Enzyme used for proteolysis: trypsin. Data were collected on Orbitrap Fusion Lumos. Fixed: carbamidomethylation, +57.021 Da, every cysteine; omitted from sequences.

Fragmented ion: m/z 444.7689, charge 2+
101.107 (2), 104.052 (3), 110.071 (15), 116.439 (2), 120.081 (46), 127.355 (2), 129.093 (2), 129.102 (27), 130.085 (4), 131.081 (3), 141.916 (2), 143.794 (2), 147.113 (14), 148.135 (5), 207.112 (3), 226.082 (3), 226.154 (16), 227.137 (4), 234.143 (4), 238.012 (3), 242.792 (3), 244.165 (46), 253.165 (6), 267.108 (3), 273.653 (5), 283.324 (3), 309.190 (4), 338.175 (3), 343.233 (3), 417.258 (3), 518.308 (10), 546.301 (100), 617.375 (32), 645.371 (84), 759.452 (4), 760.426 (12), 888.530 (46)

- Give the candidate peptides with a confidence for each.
  IRFEVPK (probable, 85%)

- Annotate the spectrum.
  147.113 y1, 244.165 y2, 343.233 y3, 417.258 b3, 546.301 b4, 273.653 b4 2+, 645.371 b5, 129.102 y1-H2O, 130.085 y1-NH3, 226.154 y2-H2O, 227.137 y2-NH3, 253.165 b2-NH3, 518.308 a4, 617.375 a5, 888.530 prec, 101.107 immonium K, 120.081 immonium F

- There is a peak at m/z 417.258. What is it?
  That's b3 at m/z 417.258, in other words the first 3 residues (IRF), charge 1+.